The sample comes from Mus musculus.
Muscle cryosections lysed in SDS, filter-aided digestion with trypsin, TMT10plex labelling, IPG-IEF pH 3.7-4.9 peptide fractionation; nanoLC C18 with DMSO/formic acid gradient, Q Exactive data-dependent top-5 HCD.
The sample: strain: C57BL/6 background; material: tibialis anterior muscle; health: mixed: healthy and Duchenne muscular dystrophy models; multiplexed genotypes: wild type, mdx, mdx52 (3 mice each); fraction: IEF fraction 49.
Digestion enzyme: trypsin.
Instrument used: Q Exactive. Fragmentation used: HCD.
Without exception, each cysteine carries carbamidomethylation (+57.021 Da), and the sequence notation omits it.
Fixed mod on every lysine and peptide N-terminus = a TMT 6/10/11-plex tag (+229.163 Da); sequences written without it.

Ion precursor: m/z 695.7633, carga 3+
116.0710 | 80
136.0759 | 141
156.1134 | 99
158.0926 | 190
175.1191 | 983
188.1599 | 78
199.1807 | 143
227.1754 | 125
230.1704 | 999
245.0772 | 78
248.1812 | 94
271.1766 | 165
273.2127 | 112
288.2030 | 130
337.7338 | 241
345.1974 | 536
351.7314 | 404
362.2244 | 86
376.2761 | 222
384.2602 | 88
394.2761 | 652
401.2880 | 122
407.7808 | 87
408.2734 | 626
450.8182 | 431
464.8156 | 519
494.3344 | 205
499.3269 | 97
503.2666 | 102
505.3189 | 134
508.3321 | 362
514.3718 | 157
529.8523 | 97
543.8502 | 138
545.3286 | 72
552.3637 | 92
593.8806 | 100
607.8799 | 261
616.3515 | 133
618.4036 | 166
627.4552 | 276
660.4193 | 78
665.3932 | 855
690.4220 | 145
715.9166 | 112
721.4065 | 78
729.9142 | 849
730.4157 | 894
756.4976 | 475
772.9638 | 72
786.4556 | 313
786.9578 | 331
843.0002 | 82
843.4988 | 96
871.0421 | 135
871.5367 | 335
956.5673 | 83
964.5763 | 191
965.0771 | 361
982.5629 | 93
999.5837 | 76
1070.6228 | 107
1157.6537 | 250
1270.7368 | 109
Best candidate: DKLLSAQDEILLLR, confident
PTMs: only the fixed ones
Molecular formula: C88[13C]8H167N21[15N]2O27
Precursor mass error: +3.3 ppm
Bond coverage: 13 of 13
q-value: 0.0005
Protein match: Sarcolemmal membrane-associated protein (Slmap, Q3URD3)
Observed mass: 2084.268 Da
Residues whose order the peaks leave open: none
Peaks accounted for: y1-NH3 (158.0926), y1 (175.1191), internal-LL-CO (199.1807), internal-LL (227.1754), tag ion (230.1704), internal-DE (245.0772), y2-NH3 (271.1766), y2 (288.2030), b1 (345.1974), b2++ (351.7314), y3-NH3 (384.2602), y3 (401.2880), b3++ (408.2734), b4++ (464.8156), b5-H2O++ (499.3269), b5++ (508.3321), y4 (514.3718), b6++ (543.8502), b7++ (607.8799), y5 (627.4552), b8++ (665.3932), b9-NH3++ (721.4065), b9++ (729.9142), b9++ 13C (730.4157), y6 (756.4976), b10++ (786.4556), b10++ 13C (786.9578), b11++ (843.0002), b11++ 13C (843.4988), y13++ (871.0421), y8-NH3 (982.5629), y8 (999.5837), y9 (1070.6228), y10 (1157.6537), y11 (1270.7368)